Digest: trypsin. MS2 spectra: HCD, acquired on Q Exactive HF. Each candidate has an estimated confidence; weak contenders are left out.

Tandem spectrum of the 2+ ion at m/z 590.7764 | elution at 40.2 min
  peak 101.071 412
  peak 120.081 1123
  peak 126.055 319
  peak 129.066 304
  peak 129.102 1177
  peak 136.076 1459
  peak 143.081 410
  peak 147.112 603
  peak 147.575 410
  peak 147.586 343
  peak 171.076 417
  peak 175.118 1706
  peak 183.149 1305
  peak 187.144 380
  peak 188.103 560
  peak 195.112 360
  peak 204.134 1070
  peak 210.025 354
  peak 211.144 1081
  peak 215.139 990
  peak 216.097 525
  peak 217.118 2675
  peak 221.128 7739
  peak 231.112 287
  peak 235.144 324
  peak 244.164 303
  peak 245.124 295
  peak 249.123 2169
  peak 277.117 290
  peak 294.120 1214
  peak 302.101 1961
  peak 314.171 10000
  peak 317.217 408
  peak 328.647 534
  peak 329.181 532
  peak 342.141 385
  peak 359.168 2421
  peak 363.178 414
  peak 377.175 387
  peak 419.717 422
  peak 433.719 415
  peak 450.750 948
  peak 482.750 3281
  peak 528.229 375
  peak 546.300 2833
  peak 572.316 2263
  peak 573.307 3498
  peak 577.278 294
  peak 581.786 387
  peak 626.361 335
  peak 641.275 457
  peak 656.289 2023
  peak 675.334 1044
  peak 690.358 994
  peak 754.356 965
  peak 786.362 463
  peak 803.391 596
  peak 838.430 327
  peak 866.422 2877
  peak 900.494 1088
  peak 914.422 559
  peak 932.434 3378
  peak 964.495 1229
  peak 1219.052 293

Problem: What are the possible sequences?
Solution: TFEQNDELGK (99%)

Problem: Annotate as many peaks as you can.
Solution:
y1 147.11
y2 204.13
y3 317.22
y6 675.33
y7 803.39
y8 932.43
b2 249.12
y1-18 129.10
y7-17 786.36
y8-18 914.42
b2-18 231.11
a2 221.13
immonium Q 101.07
immonium F 120.08

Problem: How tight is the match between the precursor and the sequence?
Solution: The error is -2.1 ppm, given a calculated m/z of 590.7777.